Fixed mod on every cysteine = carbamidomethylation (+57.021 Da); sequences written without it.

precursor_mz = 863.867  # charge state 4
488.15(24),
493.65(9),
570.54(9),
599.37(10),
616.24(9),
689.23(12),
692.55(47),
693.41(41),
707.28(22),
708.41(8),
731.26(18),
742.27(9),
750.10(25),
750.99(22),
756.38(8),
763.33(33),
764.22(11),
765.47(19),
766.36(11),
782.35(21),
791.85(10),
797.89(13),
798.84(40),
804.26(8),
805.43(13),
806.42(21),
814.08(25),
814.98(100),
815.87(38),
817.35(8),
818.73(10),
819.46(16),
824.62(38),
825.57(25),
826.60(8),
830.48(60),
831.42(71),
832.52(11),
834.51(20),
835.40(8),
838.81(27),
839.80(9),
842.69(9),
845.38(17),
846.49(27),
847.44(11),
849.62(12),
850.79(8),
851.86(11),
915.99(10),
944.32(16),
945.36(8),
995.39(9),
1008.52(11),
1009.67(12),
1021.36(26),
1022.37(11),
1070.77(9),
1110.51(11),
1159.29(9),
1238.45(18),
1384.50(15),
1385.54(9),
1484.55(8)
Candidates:
* LEEGVAS[Phospho]DEEEAEGAEPGSAPGQEPEAPPPATPQ: possible
Measured neutral mass: 3451.439 Da
Matched peaks:
- 798.84: b15^2
- 763.33: b14^2
- 707.28: y7
- 599.37: b6
- 708.41: y7 13C

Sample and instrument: In terms of species, the sample is from Mus musculus. Sample details: material: hippocampus; time: 9 months of age; extract: TiO2-enriched phosphopeptides. Enzyme: trypsin. How were the spectra acquired? On LTQ Orbitrap Elite, using CID. Fragment tolerance: 0.5 m/z.